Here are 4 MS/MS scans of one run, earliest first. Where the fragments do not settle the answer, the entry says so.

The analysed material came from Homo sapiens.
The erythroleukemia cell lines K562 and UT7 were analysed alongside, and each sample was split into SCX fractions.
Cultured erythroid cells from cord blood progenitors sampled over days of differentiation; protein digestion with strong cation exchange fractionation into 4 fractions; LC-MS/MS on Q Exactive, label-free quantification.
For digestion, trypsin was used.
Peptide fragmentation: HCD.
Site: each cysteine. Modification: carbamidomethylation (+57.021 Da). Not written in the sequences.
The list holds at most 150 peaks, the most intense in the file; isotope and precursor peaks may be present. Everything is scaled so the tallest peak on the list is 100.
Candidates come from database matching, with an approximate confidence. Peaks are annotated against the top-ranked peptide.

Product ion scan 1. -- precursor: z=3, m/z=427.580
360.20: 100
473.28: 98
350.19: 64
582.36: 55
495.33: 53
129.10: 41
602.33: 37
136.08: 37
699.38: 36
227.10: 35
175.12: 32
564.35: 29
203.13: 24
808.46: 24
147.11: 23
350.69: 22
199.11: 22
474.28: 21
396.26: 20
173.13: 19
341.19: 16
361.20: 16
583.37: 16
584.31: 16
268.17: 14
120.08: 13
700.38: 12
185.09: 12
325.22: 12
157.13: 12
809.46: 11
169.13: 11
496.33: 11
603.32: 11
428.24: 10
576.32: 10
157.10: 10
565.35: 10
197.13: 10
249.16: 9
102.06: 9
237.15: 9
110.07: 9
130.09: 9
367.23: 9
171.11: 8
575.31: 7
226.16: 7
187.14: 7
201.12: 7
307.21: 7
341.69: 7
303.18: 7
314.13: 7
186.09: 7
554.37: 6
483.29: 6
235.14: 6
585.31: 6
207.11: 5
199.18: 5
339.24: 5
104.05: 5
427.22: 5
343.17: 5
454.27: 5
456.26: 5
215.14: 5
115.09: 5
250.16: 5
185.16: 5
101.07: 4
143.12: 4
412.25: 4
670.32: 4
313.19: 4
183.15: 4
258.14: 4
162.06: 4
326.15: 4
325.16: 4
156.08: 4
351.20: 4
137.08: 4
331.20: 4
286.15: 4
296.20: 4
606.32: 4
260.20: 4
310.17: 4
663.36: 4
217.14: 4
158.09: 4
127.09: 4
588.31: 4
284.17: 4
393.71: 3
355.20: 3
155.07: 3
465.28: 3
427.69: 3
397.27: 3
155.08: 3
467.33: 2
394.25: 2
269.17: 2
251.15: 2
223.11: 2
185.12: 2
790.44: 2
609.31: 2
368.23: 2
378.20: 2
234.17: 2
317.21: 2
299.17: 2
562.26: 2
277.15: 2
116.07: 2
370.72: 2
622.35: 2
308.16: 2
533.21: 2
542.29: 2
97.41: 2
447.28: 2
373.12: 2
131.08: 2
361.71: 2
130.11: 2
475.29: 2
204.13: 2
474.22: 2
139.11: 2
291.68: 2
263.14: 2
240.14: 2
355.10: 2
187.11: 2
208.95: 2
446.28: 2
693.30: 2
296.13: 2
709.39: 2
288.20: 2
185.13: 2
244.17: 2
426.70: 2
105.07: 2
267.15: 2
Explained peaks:
m/z 175.12: y1
m/z 303.18: y2
m/z 360.20: y3
m/z 473.28: y4
m/z 237.15: y4^2+
m/z 602.33: y5
m/z 699.38: y6
m/z 350.19: y6^2+
m/z 393.71: y7^2+
m/z 226.16: b2
m/z 325.22: b3
m/z 396.26: b4
m/z 495.33: b5
m/z 582.36: b6
m/z 291.68: b6^2+
m/z 808.46: b8
m/z 158.09: y1-NH3
m/z 286.15: y2-NH3
m/z 343.17: y3-NH3
m/z 456.26: y4-NH3
m/z 584.31: y5-H2O
m/z 341.19: y6-H2O^2+
m/z 105.07: b2-NH3^2+
m/z 307.21: b3-H2O
m/z 564.35: b6-H2O
m/z 331.20: b7-H2O^2+
m/z 790.44: b8-H2O
m/z 467.33: a5
m/z 554.37: a6
m/z 143.12: int. VA-CO
m/z 157.10: int. SP-CO
m/z 169.13: int. PV-CO
m/z 171.11: int. VA
m/z 185.09: int. SP
m/z 186.09: int. GQ
m/z 187.11: int. VS
m/z 197.13: int. PV
m/z 199.11: int. PE-CO
m/z 227.10: int. PE
m/z 240.14: int. AVS-H2O
m/z 258.14: int. AVS
m/z 268.17: int. PVA
m/z 299.17: int. LGQ
m/z 314.13: int. SPE
m/z 355.20: int. AVSP
m/z 367.23: int. PVAV
m/z 454.27: int. PVAVS
m/z 101.07: immonium Q
m/z 102.06: immonium E
m/z 341.69: y6-H2O^2+ isotope
m/z 350.69: y6^2+ isotope
m/z 351.20: y6^2+ 2nd isotope
m/z 361.20: y3 isotope
m/z 397.27: b4 isotope
m/z 474.28: y4 isotope
m/z 475.29: y4 2nd isotope
m/z 496.33: b5 isotope
m/z 565.35: b6-H2O isotope
m/z 583.37: b6 isotope
m/z 585.31: y5-H2O isotope
m/z 603.32: y5 isotope
m/z 700.38: y6 isotope
m/z 809.46: b8 isotope
Likeliest peptide: KPVAVSPELGQR [probable, 90%]
Mods: none
Monoisotopic mass: 1279.7248 Da
Explained intensity: 69%

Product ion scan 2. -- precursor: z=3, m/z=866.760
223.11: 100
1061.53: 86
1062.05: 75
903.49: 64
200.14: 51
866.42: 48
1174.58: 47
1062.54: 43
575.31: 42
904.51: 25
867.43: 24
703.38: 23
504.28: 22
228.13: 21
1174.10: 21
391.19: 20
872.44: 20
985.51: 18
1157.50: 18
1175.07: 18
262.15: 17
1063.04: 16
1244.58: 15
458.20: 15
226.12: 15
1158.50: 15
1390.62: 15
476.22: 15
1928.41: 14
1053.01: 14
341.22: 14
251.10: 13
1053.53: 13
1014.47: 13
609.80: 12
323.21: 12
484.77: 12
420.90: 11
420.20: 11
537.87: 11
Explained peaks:
m/z 262.15: y2
m/z 391.19: y3
m/z 504.28: y4
m/z 575.31: y5
m/z 703.38: y6
m/z 903.49: y8
m/z 1061.53: y20^2+
m/z 1174.10: y23^2+
m/z 251.10: b2
m/z 476.22: b5
m/z 1053.01: y20-NH3^2+
m/z 458.20: b5-H2O
m/z 223.11: a2
m/z 866.42: precursor^3+
m/z 200.14: int. VQ-CO
m/z 226.12: int. GPA
m/z 228.13: int. VQ
m/z 420.20: int. PGAGH
Likeliest peptide: SYGPAPGAGHVQEESNLSLQALESR selected as M+1 [probable, 90%]
Mods: none
Monoisotopic mass: 2596.2518 Da
Explained intensity: 57%

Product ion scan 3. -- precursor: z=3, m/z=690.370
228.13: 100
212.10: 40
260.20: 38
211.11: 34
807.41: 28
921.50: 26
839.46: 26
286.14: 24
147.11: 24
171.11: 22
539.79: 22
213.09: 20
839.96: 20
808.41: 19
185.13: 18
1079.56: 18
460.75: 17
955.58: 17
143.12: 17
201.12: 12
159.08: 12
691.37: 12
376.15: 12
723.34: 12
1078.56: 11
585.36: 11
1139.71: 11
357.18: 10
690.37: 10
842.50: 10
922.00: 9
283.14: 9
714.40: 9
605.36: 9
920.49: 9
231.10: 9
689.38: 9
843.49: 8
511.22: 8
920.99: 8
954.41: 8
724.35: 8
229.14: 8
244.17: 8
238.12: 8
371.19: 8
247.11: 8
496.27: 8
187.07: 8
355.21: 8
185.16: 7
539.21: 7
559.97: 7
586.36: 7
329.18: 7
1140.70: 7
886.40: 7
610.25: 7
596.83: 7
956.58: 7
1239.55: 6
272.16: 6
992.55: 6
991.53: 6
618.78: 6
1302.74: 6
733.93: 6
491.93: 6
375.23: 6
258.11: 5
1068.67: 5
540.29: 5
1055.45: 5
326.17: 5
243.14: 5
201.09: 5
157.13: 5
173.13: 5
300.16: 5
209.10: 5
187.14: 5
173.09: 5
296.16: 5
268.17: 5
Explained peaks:
m/z 147.11: y1
m/z 260.20: y2
m/z 375.23: y3
m/z 585.36: y5
m/z 714.40: y6
m/z 842.50: y7
m/z 955.58: y8
m/z 1068.67: y9
m/z 1139.71: y10
m/z 839.46: y14^2+
m/z 559.97: y14^3+
m/z 228.13: b2
m/z 211.11: b2-NH3
m/z 326.17: int. PID
m/z 376.15: int. YPD
m/z 539.21: int. YPDY
m/z 610.25: int. PDYYA
m/z 723.34: int. PDYYAI
m/z 229.14: b2 isotope
m/z 586.36: y5 isotope
m/z 724.35: int. PDYYAI isotope
m/z 839.96: y14^2+ isotope
m/z 843.49: y7 isotope
m/z 956.58: y8 isotope
m/z 1140.70: y10 isotope
Likeliest peptide: VQYPDYYAIIKEPIDLK selected as M+1 [probable, 90%]
Mods: none
Monoisotopic mass: 2067.0928 Da
Explained intensity: 40%

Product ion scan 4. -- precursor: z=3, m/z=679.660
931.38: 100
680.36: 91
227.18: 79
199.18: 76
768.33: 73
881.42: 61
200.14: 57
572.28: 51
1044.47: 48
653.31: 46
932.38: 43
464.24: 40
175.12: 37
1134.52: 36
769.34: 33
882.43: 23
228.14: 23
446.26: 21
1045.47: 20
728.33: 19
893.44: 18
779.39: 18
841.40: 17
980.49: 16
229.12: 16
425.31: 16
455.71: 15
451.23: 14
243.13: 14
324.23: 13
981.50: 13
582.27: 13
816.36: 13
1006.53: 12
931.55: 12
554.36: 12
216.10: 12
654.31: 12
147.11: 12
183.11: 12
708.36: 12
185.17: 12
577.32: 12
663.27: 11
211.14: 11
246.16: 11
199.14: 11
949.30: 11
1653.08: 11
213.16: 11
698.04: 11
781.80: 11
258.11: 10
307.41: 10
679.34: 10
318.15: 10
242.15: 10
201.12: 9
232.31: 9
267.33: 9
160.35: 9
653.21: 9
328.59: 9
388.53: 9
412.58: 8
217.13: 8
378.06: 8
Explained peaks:
m/z 175.12: y1
m/z 451.23: y3
m/z 582.27: y4
m/z 653.31: y5
m/z 768.33: y6
m/z 881.42: y7
m/z 980.49: y8
m/z 228.14: b2
m/z 728.33: b6
m/z 841.40: b7
m/z 318.15: y5-H2O^2+
m/z 200.14: a2
m/z 654.31: y5 isotope
m/z 769.34: y6 isotope
m/z 882.43: y7 isotope
m/z 981.50: y8 isotope
Likeliest peptide: NLDQEQLSQ[Deamidated]VLDAMFER [uncertain, 55%]; NLDQEQLSQVLDAMFER selected as M+1 [uncertain, 40%]
The extra dalton could be deamidation or an isotope peak.